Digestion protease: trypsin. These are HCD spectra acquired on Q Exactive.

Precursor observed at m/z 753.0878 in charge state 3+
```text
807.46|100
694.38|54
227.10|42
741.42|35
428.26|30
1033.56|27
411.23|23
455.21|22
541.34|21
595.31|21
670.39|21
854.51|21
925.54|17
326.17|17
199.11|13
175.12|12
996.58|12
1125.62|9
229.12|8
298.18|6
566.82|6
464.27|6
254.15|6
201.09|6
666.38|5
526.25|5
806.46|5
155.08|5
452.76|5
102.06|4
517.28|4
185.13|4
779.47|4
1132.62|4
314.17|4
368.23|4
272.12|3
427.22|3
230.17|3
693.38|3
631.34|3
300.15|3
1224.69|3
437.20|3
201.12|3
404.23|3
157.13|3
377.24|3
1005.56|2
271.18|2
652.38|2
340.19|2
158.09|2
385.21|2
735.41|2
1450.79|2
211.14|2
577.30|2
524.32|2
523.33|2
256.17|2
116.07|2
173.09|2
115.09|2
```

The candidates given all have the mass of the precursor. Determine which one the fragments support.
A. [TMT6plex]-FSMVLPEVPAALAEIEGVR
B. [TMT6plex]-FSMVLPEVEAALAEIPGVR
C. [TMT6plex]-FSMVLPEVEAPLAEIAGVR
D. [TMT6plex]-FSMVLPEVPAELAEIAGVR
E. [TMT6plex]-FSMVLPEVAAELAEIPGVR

Choose B, [TMT6plex]-FSMVLPEVEAALAEIPGVR.

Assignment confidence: secure, 99%
Annotation: 175.12 (y1), 428.26 (y4), 541.34 (y5), 271.18 (y5++), 670.39 (y6), 741.42 (y7), 854.51 (y8), 925.54 (y9), 996.58 (y10), 1125.62 (y11), 1224.69 (y12), 1450.79 (y14), 377.24 (b1), 464.27 (b2), 595.31 (b3), 694.38 (b4), 807.46 (b5), 1033.56 (b7), 1132.62 (b8), 158.09 (y1-NH3), 411.23 (y4-NH3), 524.32 (y5-NH3), 652.38 (y6-H2O), 577.30 (b3-H2O), 666.38 (a4), 779.47 (a5), 1005.56 (a7), 155.08 (internal PG), 157.13 (internal AL-CO), 173.09 (internal EA-CO), 185.13 (internal AL), 199.11 (internal PE-CO), 201.09 (internal EA), 201.12 (internal EV-CO), 211.14 (internal LP), 227.10 (internal PE), 229.12 (internal EV), 254.15 (internal PGV), 256.17 (internal AAL), 272.12 (internal EAA), 300.15 (internal VEA), 314.17 (internal LAE), 326.17 (internal PEV), 340.19 (internal LPE), 385.21 (internal EAAL), 455.21 (internal PEVE), 526.25 (internal PEVEA), 102.06 (Imm-E), 230.17 (tag ion)